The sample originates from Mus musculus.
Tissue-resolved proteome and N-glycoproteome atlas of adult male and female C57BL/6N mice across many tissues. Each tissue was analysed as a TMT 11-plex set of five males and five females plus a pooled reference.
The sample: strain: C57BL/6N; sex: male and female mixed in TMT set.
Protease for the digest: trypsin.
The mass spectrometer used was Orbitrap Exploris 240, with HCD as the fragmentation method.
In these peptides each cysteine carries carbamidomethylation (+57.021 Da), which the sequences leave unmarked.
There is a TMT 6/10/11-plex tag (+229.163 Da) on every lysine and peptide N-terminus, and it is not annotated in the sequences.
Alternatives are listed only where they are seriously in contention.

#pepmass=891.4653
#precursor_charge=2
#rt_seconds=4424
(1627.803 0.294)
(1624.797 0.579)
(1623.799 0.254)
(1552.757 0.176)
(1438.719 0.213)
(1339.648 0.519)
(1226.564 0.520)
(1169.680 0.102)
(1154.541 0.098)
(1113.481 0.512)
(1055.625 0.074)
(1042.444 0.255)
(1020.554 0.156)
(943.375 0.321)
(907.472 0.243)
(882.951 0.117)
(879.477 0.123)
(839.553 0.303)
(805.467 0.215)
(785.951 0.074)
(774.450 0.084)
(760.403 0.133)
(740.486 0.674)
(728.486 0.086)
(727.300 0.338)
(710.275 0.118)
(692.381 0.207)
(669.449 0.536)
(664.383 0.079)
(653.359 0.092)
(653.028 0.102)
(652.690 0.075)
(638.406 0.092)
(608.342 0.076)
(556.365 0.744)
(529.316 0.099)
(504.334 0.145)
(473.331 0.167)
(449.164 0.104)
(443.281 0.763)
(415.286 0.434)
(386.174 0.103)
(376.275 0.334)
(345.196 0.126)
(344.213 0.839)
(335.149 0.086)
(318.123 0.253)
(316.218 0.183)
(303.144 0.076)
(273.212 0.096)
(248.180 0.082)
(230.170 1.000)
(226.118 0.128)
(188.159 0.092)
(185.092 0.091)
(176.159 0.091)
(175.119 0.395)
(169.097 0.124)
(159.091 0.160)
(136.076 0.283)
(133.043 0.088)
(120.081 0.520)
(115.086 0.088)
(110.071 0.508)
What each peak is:
| m/z | ion |
|---|---|
| 175.119 | y1 +R |
| 335.149 | y2 +C |
| 727.300 | y5 +NFM |
| 943.375 | y7 +SE |
| 1042.444 | y8 +V |
| 1113.481 | y9 +A |
| 1226.564 | y10 +L |
| 1339.648 | y11 +L |
| 1438.719 | y12 +V |
| 344.213 | b1 +N |
| 443.281 | b2 +V |
| 556.365 | b3 +L |
| 669.449 | b4 +L |
| 740.486 | b5 +A |
| 839.553 | b6 +V |
| 1055.625 | b8 +SE |
| 1169.680 | b9 +N |
| 318.123 | y2-17 |
| 449.164 | y3-17 |
| 710.275 | y5-17 |
| 316.218 | a1 |
| 415.286 | a2 |
| 882.951 | precursor-17^2 |
| 120.081 | immonium F |
| 133.043 | immonium C(cam) |
| 230.170 | tag ion |
Proposed peptide: NVLLAVSENFMCR
How sure: 0.99
Formula: C74[13C]4H129N20[15N]O22S2
Matched intensity: 62%
Bond coverage: 10 of 12
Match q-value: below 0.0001